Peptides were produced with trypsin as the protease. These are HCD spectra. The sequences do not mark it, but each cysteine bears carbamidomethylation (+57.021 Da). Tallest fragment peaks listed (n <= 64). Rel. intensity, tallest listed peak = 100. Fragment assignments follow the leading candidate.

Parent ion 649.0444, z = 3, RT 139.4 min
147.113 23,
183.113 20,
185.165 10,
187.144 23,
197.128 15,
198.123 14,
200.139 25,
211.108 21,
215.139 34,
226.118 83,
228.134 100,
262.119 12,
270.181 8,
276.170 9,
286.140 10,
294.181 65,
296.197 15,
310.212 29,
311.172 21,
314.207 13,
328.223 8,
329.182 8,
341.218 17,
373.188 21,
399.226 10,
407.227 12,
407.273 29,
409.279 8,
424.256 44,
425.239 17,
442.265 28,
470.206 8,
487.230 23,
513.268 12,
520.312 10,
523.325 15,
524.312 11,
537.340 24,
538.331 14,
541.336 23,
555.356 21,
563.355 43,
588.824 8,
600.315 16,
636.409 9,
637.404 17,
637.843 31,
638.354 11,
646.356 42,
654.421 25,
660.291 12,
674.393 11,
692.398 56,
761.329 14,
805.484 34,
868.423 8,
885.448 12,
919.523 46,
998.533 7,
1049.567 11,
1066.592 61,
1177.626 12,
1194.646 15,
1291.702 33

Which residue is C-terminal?
K = lysine.

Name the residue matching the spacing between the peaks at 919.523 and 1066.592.
It works out to 147.069, which fits phenylalanine (F) (residue mass 147.068).

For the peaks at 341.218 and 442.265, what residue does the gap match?
Gap of 101.047 observed, consistent with residue mass 101.048 for threonine (T).

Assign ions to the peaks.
{"147.113": "y1", "187.144": "int. IT-CO", "197.128": "int. VP", "198.123": "int. PQ-CO", "200.139": "a2", "211.108": "b2-NH3", "215.139": "int. IT", "226.118": "int. PQ", "228.134": "b2", "262.119": "int. FN", "270.181": "int. GVI", "276.170": "y2-H2O", "286.140": "int. EGV", "294.181": "y2", "296.197": "int. TLV-H2O", "310.212": "int. LVP", "311.172": "int. NIT-H2O", "314.207": "int. TLV", "328.223": "int. ITL", "329.182": "int. NIT", "341.218": "b3", "373.188": "int. PQF", "399.226": "int. LEGV", "424.256": "b4-H2O", "425.239": "b4-NH3", "442.265": "b4", "487.230": "int. PQFN", "537.340": "b5-H2O", "555.356": "b5", "563.355": "y5", "588.824": "y10-H2O++", "600.315": "int. PQFNL", "636.409": "b6-H2O", "637.843": "y11-NH3++", "646.356": "y11++", "654.421": "b6", "674.393": "y6-H2O", "692.398": "y6", "805.484": "y7", "919.523": "y8", "1049.567": "y9-NH3", "1066.592": "y9", "1177.626": "y10-NH3", "1194.646": "y10", "1291.702": "y11"}

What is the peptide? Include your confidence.
LNITLVPQFNLEGVIFK
Reliability: confident

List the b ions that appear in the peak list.
b2, b3, b4, b5 and b6.

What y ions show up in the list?
y1, y2, y5, y6, y7, y8, y9, y10 and y11.

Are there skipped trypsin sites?
Missed cleavages: none.

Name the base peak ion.
The peak at m/z 228.134 is assigned to b2, which represents the first 2 residues (LN), charge 1+.